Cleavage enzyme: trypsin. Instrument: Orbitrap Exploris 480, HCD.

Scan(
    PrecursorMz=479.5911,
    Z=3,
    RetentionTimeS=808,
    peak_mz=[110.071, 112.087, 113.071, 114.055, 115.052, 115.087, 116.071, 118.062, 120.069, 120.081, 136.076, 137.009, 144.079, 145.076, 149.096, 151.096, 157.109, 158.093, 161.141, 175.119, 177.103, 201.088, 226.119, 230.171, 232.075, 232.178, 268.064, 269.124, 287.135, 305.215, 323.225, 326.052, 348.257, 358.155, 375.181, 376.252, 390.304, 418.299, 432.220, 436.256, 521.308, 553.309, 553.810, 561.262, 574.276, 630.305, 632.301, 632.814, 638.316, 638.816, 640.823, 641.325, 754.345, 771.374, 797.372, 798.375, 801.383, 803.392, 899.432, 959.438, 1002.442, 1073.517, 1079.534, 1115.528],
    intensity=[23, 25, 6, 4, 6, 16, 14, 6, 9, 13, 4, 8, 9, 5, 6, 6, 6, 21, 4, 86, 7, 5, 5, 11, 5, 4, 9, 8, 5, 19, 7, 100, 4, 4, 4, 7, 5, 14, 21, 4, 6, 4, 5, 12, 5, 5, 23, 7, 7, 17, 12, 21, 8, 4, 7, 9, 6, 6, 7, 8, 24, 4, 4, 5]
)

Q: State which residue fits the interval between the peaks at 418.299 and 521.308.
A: Delta = 103.009; match: cysteine (C) (residue mass 103.009).

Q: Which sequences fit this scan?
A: [TMTpro]-ICQRAEGAER
Confidence in the match: very high, 99%

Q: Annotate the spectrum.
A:
175.119	y1
432.220	y4
561.262	y5
632.301	y6
418.299	b1
521.308	b2
157.109	y1-18
158.093	y1-17
287.135	y2-17
771.374	y7-17
899.432	y8-17
1002.442	y9-17
390.304	a1
112.087	imm. R-17
305.215	tag ion